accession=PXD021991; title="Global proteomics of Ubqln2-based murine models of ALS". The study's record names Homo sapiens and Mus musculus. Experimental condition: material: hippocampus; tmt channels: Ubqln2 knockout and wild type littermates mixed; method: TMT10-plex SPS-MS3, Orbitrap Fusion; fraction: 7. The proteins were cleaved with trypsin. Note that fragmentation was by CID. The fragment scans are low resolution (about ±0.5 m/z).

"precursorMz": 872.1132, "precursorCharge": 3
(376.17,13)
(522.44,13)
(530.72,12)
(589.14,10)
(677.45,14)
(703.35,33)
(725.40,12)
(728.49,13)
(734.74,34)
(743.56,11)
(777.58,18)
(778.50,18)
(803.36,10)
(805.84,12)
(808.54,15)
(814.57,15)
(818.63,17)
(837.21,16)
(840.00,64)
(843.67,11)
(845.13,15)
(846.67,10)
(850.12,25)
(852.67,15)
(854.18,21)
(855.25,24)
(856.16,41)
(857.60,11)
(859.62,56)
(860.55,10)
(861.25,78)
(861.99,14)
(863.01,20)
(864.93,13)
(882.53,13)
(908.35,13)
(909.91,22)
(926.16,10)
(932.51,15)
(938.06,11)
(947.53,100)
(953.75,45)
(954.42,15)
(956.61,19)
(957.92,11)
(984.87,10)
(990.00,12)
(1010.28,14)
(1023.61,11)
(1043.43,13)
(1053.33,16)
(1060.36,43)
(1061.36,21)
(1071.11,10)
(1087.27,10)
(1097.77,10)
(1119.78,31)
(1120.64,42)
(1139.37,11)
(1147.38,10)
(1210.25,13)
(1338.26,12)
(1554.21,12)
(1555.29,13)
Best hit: [TMT6plex]-QSSMTVM[Oxidation]EAQESPLFNNVK[TMT6plex]
Est. probability: 70%
Also possible: [TMT6plex]-QSSM[Oxidation]TVMEAQESPLFNNVK[TMT6plex] (30%)
Same sequence; the site is what is uncertain.
Interpreted peaks (best match): y1 (376.17), y7^2 (530.72), y3 (589.14), y4 (703.35), b11^2 (734.74), b12^2 (777.58), b6-18 (845.13), y5 (850.12), b6 (863.01), b14^2 (882.53), y14^2 (926.16), b15-18^2 (947.53), b15^2 (956.61), b7 (1010.28), y7-17 (1043.43), y7 (1060.36), y7 isotope (1061.36), b18^2 (1119.78), b8 (1139.37), y8 (1147.38), b9 (1210.25), b10 (1338.26)